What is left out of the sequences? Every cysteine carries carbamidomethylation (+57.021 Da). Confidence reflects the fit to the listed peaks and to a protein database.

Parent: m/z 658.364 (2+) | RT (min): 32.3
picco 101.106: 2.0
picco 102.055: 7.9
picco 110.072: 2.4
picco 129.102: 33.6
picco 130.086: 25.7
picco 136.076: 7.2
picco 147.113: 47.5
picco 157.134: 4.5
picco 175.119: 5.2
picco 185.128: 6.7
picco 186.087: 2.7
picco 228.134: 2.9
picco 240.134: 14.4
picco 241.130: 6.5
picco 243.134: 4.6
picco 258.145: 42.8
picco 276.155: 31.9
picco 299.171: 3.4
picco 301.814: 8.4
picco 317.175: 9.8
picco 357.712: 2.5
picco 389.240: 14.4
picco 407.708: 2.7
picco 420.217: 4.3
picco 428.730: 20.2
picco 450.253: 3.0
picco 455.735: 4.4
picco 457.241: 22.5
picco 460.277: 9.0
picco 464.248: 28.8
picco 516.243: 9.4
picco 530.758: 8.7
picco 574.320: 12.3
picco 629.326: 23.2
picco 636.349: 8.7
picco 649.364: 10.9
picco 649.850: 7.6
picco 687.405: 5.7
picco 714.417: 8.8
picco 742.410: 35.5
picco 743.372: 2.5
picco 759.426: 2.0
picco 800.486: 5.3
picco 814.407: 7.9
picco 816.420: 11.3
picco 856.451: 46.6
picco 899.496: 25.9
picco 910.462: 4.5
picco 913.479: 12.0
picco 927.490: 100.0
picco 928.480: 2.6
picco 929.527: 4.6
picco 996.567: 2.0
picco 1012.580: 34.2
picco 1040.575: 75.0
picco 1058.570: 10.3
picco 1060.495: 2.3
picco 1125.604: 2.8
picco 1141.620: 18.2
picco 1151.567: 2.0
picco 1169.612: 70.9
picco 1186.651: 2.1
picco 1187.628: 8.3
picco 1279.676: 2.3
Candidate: TREELINALEK - near certain
Mods: none
Formula: C56H98N16O20
Share of listed intensity explained: 84%
Cleavages seen: 9 of 10
Neutral mass: 1314.713 Da
Peak annotations: 147.113 y1, 276.155 y2, 389.240 y3, 460.277 y4, 574.320 y5, 687.405 y6, 800.486 y7, 929.527 y8, 1058.570 y9, 516.243 b4, 629.326 b5, 742.410 b6, 856.451 b7, 428.730 b7++, 927.490 b8, 464.248 b8++, 1040.575 b9, 1169.612 b10, 129.102 y1-H2O, 130.086 y1-NH3, 258.145 y2-H2O, 241.130 b2-NH3, 420.217 b7-NH3++, 910.462 b8-NH3, 455.735 b8-NH3++, 714.417 a6, 899.496 a8, 1012.580 a9, 1141.620 a10, 649.364 precursor-H2O++, 649.850 precursor-NH3++, 157.134 int. AL-CO, 185.128 int. AL, 186.087 int. NA, 228.134 int. IN, 243.134 int. EL, 299.171 int. INA, 101.106 imm. K, 102.055 imm. E

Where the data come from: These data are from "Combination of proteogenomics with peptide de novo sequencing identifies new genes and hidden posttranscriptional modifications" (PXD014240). The material is from Sordaria macrospora. Sample conditions: strain: R19027 (wild type); genotype: wild type; genome: PRJNA391581; material: mycelium; time: 7 days; medium: BMM liquid medium; method: trypsin digestion, pH 8. Digestion: trypsin.